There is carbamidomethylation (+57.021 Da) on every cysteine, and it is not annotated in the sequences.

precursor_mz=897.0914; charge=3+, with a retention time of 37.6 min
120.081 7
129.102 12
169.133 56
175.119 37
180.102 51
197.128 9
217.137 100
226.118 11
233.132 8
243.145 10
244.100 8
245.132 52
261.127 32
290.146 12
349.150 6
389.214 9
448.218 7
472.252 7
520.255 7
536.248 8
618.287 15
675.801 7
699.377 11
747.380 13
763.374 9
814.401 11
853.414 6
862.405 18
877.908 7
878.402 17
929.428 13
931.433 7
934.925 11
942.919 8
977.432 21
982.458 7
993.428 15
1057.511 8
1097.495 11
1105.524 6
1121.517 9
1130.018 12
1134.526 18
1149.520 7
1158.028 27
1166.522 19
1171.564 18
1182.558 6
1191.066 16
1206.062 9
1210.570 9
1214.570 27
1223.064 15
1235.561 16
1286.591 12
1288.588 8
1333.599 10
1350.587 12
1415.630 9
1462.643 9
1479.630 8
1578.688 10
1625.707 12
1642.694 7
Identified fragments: 120.081 is immonium F, 175.119 is y1+, 217.137 is a2+, 233.132 is internal IM(+15.99)-CO, 243.145 is internal NK, 245.132 is b2+, 261.127 is internal IM(+15.99), 290.146 is y2+, 349.150 is internal GGSF, 389.214 is y3+, 448.218 is internal SFVN, 472.252 is b5+, 536.248 is y4+, 618.287 is y10++, 675.801 is y11++, 699.377 is y6-CH4SO+, 763.374 is y6+, 814.401 is y7-CH4SO+, 878.402 is y7+, 929.428 is y8-CH4SO+, 942.919 is y15++, 993.428 is y8+, 1121.517 is y9+, 1134.526 is y20-CH4SO++, 1166.522 is y20++, 1171.564 is y10-CH4SO+, 1191.066 is y21-CH4SO++, 1214.570 is y21-NH3++, 1223.064 is y21++, 1235.561 is y10+, 1286.591 is y11-CH4SO+, 1288.588 is y22++, 1350.587 is y11+, 1415.630 is y12-CH4SO+, 1479.630 is y12+, 1578.688 is y13-CH4SO+, 1642.694 is y13+
Proposed peptide: IMLGGSFVNKYEN(+0.98)NKDDNIM(+15.99)VDR - very strong, 98%
Calculated mass: 2688.2524 Da
Error: +0.0 ppm
Intensity explained: 62%

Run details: Sample from Prevotella intermedia ATCC 25611 = DSM 20706. Recorded for this sample: strain: ATCC 25611. Enzyme used for proteolysis: trypsin. The instrument in this experiment was Orbitrap Fusion Lumos.